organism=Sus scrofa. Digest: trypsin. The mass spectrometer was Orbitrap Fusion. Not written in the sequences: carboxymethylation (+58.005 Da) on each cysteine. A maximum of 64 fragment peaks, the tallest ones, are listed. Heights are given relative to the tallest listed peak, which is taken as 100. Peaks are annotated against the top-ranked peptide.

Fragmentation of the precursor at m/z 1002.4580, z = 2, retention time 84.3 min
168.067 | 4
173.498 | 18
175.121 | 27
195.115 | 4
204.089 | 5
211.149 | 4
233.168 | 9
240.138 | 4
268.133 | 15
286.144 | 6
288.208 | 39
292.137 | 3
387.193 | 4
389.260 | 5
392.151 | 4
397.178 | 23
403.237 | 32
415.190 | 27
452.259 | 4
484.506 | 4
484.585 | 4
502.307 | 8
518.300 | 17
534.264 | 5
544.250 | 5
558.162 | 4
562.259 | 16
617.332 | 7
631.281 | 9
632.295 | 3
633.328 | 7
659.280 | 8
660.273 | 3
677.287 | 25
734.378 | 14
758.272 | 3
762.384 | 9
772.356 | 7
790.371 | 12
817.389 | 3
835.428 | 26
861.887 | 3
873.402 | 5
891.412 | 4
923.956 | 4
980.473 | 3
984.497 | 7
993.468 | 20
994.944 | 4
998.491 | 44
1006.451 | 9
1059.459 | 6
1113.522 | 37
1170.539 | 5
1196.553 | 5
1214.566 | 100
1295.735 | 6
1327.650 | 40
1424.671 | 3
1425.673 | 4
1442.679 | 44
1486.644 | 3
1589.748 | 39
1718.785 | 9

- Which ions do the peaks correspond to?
  175.121 = y1 | 268.133 = b2-18 | 286.144 = b2 | 288.208 = y2 | 387.193 = a3 | 389.260 = y3 | 392.151 = internal EFD | 397.178 = b3-18 | 415.190 = b3 | 518.300 = y4 | 534.264 = a4 | 544.250 = b4-18 | 562.259 = b4 | 633.328 = y5 | 659.280 = b5-18 | 677.287 = b5 | 734.378 = y6 | 772.356 = b6-18 | 790.371 = b6 | 835.428 = y7 | 873.402 = b7-18 | 923.956 = y15^2 | 980.473 = y8-18 | 993.468 = precursor-18^2 | 998.491 = y8 | 1006.451 = b8 | 1113.522 = y9 | 1196.553 = y10-18 | 1214.566 = y10 | 1327.650 = y11 | 1424.671 = y12-18 | 1425.673 = y12-18 13C | 1442.679 = y12 | 1486.644 = b12 | 1589.748 = y13 | 1718.785 = y14

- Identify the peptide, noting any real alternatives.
  [Formyl]-EKEFDITDYTTDETLR
Confidence: 85%

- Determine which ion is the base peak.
  The peak at m/z 1214.566 is y10: the last 10 residues (TDYTTDETLR), charge 1+.